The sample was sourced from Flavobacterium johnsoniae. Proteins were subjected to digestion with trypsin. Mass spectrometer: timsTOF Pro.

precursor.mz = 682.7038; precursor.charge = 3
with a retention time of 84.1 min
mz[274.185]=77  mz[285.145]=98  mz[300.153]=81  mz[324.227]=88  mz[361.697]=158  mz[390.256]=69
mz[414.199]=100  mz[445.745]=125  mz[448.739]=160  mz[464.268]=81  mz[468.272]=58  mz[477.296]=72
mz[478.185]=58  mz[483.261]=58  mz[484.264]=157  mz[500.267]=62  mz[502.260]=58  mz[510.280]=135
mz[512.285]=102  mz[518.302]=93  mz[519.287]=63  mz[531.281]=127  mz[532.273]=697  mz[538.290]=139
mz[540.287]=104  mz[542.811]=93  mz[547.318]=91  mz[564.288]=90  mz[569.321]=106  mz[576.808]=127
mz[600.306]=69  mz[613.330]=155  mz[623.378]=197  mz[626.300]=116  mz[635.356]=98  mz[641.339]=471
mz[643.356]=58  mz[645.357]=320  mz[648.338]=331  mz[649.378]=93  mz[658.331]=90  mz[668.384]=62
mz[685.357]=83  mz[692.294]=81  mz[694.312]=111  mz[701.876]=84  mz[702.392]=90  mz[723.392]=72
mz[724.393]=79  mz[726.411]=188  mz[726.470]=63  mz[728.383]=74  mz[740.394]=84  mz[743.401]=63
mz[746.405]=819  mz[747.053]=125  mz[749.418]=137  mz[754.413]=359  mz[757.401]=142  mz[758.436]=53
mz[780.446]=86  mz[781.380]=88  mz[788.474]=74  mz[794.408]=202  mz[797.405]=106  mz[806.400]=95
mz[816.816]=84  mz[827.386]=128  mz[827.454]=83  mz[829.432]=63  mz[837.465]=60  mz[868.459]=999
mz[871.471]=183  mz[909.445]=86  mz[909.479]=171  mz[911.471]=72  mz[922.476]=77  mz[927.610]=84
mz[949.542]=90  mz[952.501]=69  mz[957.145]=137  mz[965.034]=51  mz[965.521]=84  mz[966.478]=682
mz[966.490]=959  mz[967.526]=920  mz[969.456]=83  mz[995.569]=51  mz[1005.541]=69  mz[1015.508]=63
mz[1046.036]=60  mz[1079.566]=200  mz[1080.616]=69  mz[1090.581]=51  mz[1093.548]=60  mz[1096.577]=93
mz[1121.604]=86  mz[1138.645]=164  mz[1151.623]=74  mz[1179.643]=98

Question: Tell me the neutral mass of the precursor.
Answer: 2045.090 Da; that is (m/z − 1.00728) times 3.

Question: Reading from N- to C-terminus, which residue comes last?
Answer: Residue: arginine (R).

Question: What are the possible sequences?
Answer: MPILGEINVIGYTLEEVR
Conf.: 99%

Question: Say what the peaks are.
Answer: b(8) = 868.46; y(8) = 966.49; b(9) = 967.53; y(6) = 746.41; y(4) = 532.27; b(6) = 641.34; b(7) = 754.41; y(5) = 645.36; y(9) = 1079.57; internal-PILGEI = 623.38; y(7) = 909.48; y(9)-H2O^2 = 531.28; y(9)^2 = 540.29; b(5) = 512.29; internal-GEIN = 414.20; internal-PIL = 324.23; internal-LGE = 300.15; y(2) = 274.19; y(6)-H2O = 728.38; b(10) = 1080.62

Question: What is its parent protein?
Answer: Sugar transporter (BKM63_03145, A0A1J7BX57), residues 103 to 120; the same sequence is also encoded elsewhere (other genes: 1).

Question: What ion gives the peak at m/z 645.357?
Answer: That peak, m/z 645.357, is y(5): the last 5 residues (LEEVR), charge 1+.

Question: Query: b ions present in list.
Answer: b5, b6, b7, b8, b9 and b10.